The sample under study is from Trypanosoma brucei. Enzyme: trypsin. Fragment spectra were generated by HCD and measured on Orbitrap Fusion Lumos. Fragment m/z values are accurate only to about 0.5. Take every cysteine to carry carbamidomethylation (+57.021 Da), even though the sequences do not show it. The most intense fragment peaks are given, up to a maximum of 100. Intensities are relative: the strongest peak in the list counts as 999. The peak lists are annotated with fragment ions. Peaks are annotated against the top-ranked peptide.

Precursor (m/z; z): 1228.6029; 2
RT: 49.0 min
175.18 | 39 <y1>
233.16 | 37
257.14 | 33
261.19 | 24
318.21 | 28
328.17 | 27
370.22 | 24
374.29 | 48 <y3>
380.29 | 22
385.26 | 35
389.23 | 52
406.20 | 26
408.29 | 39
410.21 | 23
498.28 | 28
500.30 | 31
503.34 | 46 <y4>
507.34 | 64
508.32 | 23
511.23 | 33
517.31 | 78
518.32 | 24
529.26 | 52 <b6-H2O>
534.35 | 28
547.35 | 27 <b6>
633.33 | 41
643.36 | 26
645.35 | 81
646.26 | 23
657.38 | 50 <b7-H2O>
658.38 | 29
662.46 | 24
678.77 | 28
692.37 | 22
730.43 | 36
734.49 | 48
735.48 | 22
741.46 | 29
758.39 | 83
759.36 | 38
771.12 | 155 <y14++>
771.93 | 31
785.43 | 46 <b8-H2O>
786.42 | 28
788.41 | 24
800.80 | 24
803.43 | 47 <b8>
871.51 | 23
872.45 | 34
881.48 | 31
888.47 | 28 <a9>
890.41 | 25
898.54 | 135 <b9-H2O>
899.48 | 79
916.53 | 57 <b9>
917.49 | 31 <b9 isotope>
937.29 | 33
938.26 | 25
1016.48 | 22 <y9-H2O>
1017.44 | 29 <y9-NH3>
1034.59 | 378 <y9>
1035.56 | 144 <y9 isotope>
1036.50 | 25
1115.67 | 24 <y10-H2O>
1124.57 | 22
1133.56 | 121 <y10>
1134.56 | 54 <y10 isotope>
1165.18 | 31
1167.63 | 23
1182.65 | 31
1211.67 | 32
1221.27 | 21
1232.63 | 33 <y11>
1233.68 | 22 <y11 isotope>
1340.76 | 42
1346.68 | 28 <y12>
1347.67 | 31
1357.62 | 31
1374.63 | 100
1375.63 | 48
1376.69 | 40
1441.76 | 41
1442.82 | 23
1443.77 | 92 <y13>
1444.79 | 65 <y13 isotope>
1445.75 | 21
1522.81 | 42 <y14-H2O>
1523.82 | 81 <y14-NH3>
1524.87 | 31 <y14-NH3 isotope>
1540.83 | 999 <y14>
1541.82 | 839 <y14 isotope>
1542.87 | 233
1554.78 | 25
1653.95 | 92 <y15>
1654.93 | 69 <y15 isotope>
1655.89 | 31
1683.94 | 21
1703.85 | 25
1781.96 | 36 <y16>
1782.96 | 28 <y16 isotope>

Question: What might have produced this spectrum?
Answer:
1. GTPYGAQQLPPNVVPSSMEEAQR, 0.99

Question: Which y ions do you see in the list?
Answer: y1, y3, y4, y9, y10, y11, y12, y13, y14, y15 and y16.

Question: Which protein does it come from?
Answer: Uncharacterized protein (30M24.380, Q586P5), residues 294 to 316.

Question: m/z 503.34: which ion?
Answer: The peak at m/z 503.34 belongs to y4, i.e. the last 4 residues (EAQR), charge 1+.